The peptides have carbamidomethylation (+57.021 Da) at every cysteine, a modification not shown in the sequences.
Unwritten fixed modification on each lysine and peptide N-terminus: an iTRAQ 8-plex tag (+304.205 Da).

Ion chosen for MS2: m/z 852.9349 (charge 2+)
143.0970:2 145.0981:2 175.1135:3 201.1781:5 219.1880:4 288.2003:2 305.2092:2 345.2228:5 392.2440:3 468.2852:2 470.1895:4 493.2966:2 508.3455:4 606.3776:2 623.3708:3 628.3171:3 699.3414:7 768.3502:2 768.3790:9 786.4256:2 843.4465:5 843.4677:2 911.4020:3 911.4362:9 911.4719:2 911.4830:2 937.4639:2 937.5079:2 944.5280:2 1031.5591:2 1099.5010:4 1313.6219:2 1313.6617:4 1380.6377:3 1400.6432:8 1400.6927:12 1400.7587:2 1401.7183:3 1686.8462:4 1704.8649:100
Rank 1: STISEDMYEGIR
Certainty: 90%
Calculated monoisotopic mass: 1703.8343 Da | Mass error: +12.3 ppm | Matched intensity: 11% | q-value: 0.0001 | Precursor neutral mass: 1703.855 Da | Residues the ladder does not order: S4-D6, M7-E9, I11-R12
Interpreted peaks: 768.3790 is y6; 345.2228 is y3; 392.2440 is b1; 288.2003 is y2; 1313.6219 is y11; 937.4639 is b6; 493.2966 is b2; 606.3776 is b3
Probable co-eluting peptide: YCAPDPEQDFSTGYDGK, 3+, precursor 853.42. Ions: 623.3708 is y3; 699.3414 is b3; 786.4256 is y4; 843.4465 is y5

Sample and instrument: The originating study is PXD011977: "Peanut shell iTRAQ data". In terms of species, the sample is from Arachis hypogaea. The sample: run type: fraction series; material: shell; extract: high-pH reversed-phase peptide fraction; itraq channels: mixed treatment conditions. Proteins were cut into peptides with trypsin. Instrument used: TripleTOF 5600.